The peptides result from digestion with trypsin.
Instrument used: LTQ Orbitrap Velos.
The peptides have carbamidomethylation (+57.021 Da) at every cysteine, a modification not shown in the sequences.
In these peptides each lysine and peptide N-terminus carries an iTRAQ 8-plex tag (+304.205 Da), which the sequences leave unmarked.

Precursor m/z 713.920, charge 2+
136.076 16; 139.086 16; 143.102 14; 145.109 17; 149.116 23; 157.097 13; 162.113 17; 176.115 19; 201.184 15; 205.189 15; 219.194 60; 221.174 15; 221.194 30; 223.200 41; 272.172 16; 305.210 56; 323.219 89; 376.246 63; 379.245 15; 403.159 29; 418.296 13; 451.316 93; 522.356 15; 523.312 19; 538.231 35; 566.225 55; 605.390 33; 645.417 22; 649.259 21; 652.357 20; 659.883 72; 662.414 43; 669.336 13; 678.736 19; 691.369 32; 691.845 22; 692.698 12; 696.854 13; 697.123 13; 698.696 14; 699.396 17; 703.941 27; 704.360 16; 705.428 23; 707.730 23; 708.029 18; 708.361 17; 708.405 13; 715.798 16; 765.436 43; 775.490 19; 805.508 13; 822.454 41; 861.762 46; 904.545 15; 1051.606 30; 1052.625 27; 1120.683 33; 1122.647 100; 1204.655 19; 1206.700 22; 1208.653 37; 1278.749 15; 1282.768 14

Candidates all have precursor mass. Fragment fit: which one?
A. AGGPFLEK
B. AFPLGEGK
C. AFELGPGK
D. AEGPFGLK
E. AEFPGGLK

Choice C, AFELGPGK.

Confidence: high, 90%
Interpreted peaks:
y1: 451.316
b1: 376.246
intact tag: 305.210
b4: 765.436
y4: 662.414
b5: 822.454
y3: 605.390
y7: 1051.606
precursor-NH3^2+: 705.428
b3: 652.357
y5: 775.490
b2: 523.312
y6: 904.545